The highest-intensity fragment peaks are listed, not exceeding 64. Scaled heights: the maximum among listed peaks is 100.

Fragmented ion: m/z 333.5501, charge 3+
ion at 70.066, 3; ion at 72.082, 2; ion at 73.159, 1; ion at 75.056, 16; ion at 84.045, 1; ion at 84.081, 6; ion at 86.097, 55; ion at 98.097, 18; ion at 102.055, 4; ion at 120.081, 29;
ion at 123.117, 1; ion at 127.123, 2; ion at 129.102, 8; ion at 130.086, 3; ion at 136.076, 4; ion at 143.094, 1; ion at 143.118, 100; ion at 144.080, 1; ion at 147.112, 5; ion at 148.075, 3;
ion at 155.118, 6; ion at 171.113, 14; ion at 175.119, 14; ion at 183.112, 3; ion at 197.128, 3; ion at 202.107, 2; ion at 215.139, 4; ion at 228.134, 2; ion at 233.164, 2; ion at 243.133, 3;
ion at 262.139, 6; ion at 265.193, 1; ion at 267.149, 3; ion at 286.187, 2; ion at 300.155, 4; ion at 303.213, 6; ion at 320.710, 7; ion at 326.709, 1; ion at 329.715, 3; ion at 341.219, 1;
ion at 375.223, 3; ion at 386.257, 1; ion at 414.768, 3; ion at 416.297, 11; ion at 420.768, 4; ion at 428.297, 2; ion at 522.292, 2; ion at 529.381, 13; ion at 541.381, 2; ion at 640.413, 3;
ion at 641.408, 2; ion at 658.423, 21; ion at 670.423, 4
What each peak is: y1 = 147.112; y3 = 416.297; y4 = 529.381; y4++ = 265.193; b3 = 300.155; y1-H2O = 129.102; y1-NH3 = 130.086; K-NH3 immonium = 84.081; L/I immonium = 86.097
Call: DLAIGLRLK
P(correct): 65%
Measured neutral mass: 997.628 Da

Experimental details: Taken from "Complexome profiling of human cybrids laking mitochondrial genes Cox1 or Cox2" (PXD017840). Sample origin: Homo sapiens. Recorded for this sample: run type: fraction series; strain: 143B osteosarcoma-derived cybrid; genotype: lacking mitochondrial MT-CO1 (Cox1); extract: blue-native gel slice, in-gel tryptic digest; fraction: 30. Enzyme: trypsin. Instrument = Q Exactive; fragmentation = HCD.